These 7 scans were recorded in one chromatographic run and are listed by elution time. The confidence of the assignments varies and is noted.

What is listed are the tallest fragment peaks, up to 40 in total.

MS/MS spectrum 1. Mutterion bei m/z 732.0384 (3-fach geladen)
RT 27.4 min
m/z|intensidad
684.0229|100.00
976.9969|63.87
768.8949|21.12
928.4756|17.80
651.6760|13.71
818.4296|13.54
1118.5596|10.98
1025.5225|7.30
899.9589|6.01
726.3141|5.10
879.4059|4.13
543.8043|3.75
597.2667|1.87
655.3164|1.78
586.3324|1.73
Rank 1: GSPPGYVGYTEGGQLTEAVRR
Reliability: high, 90%
Competing matches: nothing close
Formula: C95H148N28O32 | Monoisotopic mass: 2193.0814 Da | Measured neutral mass: 2193.093 Da | Cleavage: one end was not made by the enzyme
Fragment annotation: y19³⁺ 684.0229 | y18²⁺ 976.9969 | y14²⁺ 768.8949 | y17²⁺ 928.4756 | y15²⁺ 818.4296 | y19²⁺ 1025.5225 | y16²⁺ 899.9589 | y10²⁺ 543.8043

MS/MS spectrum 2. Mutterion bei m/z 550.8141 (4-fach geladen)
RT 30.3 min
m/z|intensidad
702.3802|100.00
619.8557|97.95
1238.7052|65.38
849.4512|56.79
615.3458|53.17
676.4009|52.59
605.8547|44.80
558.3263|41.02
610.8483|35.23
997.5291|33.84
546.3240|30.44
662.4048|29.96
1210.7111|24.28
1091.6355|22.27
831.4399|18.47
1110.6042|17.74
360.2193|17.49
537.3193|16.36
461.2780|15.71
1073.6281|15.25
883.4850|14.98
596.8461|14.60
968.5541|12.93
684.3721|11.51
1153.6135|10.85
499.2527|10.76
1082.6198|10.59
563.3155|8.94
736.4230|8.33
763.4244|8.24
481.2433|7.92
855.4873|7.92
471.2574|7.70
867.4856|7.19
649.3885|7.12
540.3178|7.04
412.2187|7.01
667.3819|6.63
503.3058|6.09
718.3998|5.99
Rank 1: LKNPNRPIASFIFSGPTGVGK
Reliability: high, 90%
Competing matches: nothing close
Formula: C101H162N28O27 | Monoisotopic mass: 2199.2164 Da | Measured neutral mass: 2199.227 Da | Cleavage: one end was not made by the enzyme
Fragment annotation: y8 702.3802 | b11²⁺ 619.8557 | b11 1238.7052 | y9 849.4512 | y7 615.3458 | b12²⁺ 676.4009 | y6 558.3263 | b11-H2O²⁺ 610.8483 | b10²⁺ 546.3240 | a11 1210.7111 | b10 1091.6355 | y9-H2O 831.4399 | y4 360.2193 | b10-H2O²⁺ 537.3193 | y5 461.2780 | b10-H2O 1073.6281 | y8-H2O 684.3721 | y6-H2O 540.3178 | internal PTGVG 412.2187 | b12-H2O²⁺ 667.3819

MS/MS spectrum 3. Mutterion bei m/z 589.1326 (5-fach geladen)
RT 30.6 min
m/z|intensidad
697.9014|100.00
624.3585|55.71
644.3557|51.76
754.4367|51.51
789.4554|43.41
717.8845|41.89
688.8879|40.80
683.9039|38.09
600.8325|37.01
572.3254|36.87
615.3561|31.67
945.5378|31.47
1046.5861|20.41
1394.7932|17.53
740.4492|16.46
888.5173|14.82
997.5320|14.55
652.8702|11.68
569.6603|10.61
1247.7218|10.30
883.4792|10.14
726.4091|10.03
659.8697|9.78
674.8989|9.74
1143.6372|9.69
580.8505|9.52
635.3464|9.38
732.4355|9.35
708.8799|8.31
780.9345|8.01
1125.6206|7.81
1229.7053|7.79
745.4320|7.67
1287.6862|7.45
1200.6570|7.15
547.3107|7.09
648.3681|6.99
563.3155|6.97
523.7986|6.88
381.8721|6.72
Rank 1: VGLKNPNRPIASFIFSGPTGVGK(cam)SELAK
Reliability: very low, 35%
Competing matches: nothing close
Measured neutral mass: 2940.627 Da
Fragment annotation: b13²⁺ 697.9014 | b12²⁺ 624.3585 | y13²⁺ 644.3557 | b14²⁺ 754.4367 | y7 789.4554 | y14²⁺ 717.8845 | b13-H2O²⁺ 688.8879 | y12²⁺ 600.8325 | y11²⁺ 572.3254 | b12-H2O²⁺ 615.3561 | y9 945.5378 | y10 1046.5861 | b13 1394.7932 | y8 888.5173 | b12 1247.7218 | y11 1143.6372 | b11²⁺ 580.8505 | y13-H2O²⁺ 635.3464 | y6 732.4355 | y14-H2O²⁺ 708.8799 | y11-H2O 1125.6206 | b12-H2O 1229.7053 | b14-H2O²⁺ 745.4320 | y13 1287.6862 | y12 1200.6570 | y5 547.3107 | y11-H2O²⁺ 563.3155 | y10²⁺ 523.7986

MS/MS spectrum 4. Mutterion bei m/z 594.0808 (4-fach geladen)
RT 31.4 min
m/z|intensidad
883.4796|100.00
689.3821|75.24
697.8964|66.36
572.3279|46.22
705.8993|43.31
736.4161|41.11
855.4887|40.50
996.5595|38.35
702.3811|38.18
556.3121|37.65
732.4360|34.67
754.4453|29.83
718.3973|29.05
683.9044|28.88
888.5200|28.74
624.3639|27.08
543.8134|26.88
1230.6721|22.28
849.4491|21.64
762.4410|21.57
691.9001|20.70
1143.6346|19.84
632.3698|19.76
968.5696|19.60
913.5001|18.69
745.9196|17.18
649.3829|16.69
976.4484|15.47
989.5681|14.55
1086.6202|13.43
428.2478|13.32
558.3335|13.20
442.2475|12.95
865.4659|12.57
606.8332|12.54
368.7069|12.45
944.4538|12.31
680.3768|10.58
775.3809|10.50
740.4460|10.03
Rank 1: PNRPIASFIFSGPTGVGKSELAK
Reliability: high, 90%
Competing matches: nothing close
Formula: C108H173N29O31 | Monoisotopic mass: 2372.2852 Da | Measured neutral mass: 2372.294 Da | Cleavage: one end was not made by the enzyme
Fragment annotation: b8 883.4796 | y14²⁺ 689.3821 | b10²⁺ 572.3279 | b7 736.4161 | a8 855.4887 | b9 996.5595 | y7 732.4360 | b7-H2O 718.3973 | y9 888.5200 | y11²⁺ 543.8134 | b11 1230.6721 | b10 1143.6346 | a9 968.5696 | y15²⁺ 745.9196 | b6 649.3829 | y10 989.5681 | y11 1086.6202 | b8²⁺ 442.2475 | b8-H2O 865.4659 | b11-H2O²⁺ 606.8332 | b7²⁺ 368.7069 | y14-H2O²⁺ 680.3768

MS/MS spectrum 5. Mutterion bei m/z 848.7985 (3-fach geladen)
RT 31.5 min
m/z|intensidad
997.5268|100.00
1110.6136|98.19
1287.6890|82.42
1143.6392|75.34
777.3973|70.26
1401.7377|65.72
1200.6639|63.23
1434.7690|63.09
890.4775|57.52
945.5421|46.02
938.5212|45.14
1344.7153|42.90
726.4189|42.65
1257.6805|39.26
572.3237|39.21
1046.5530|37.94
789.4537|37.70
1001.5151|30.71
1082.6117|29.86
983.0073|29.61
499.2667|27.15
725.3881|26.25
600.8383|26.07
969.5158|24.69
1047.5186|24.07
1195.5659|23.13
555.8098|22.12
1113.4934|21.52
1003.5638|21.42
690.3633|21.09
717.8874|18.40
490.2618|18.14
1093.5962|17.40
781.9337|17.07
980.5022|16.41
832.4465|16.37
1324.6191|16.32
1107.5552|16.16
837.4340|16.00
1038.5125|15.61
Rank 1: NPNRPIASFIFSGPTGVGK(cam)SELAK
Reliability: very low, 25%
Competing matches: NPNRPIASFIFSGPTGVGKSE(cam)LAK - very low, 10%
Measured neutral mass: 2543.374 Da
Fragment annotation (first sequence): b9 997.5268 | b10 1110.6136 | y13 1287.6890 | y11 1143.6392 | b13 1401.7377 | y12 1200.6639 | y14 1434.7690 | y9 945.5421 | b12 1344.7153 | b11 1257.6805 | y11²⁺ 572.3237 | y7 789.4537 | a10 1082.6117 | b9²⁺ 499.2667 | y12²⁺ 600.8383 | b10²⁺ 555.8098 | y14²⁺ 717.8874 | b9-H2O²⁺ 490.2618 | b9-NH3 980.5022 | b8-H2O 832.4465

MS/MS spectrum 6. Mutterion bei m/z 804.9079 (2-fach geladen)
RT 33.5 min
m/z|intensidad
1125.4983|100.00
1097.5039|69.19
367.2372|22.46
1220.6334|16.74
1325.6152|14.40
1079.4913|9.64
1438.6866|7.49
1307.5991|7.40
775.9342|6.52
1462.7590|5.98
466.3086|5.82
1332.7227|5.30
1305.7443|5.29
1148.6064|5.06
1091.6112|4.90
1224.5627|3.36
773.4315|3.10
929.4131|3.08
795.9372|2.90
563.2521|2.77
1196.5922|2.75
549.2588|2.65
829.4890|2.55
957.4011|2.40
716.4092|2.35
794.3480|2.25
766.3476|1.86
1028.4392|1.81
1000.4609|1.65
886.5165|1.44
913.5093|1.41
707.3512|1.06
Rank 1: AVITVPAYFNDS(fo)QR
Reliability: moderate, 70%
Competing matches: nothing close
Measured neutral mass: 1607.801 Da
Fragment annotation: y9 1125.4983 | b4-H2O 367.2372 | y11 1325.6152 | y12 1438.6866 | y11-H2O 1307.5991 | b5-H2O 466.3086 | y10 1224.5627 | y9²⁺ 563.2521 | y7 957.4011 | y6 794.3480 | y8 1028.4392

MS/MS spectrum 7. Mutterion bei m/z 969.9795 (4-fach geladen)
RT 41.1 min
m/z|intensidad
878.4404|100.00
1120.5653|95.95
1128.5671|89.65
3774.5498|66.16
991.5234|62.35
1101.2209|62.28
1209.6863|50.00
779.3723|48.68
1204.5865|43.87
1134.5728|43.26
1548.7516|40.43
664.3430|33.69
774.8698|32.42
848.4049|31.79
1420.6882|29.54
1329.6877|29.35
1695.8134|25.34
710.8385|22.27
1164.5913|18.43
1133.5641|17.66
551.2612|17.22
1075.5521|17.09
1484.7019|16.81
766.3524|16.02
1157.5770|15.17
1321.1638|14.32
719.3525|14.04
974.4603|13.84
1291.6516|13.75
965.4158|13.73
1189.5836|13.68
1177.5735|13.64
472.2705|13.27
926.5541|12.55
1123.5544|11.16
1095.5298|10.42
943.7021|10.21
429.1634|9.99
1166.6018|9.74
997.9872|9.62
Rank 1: LGEHNIDVLEGNEQFINAAKIITHPNFNGNTLDND
Reliability: high, 90%
Competing matches: nothing close
Formula: C168H258N48O58 | Monoisotopic mass: 3875.8715 Da | Taxon: Sus scrofa | Measured neutral mass: 3875.889 Da | Cleavage: one end was not made by the enzyme
Fragment annotation: b8 878.4404 | b10 1120.5653 | b9 991.5234 | b7 779.3723 | b31³⁺ 1134.5728 | b14 1548.7516 | b6 664.3430 | b14²⁺ 774.8698 | b15²⁺ 848.4049 | b13 1420.6882 | b15 1695.8134 | b13²⁺ 710.8385 | b5 551.2612 | b14-NH3²⁺ 766.3524 | b12 1291.6516 | b11 1177.5735

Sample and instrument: Source organism: Arabidopsis thaliana. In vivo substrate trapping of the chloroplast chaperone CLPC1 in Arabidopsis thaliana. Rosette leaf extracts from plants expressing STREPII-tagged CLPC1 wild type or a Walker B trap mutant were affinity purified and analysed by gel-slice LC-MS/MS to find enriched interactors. Conditions of this sample: material: rosette leaf, StrepTactin affinity eluate. Proteolytic enzyme: trypsin. The measurements were made on Q Exactive.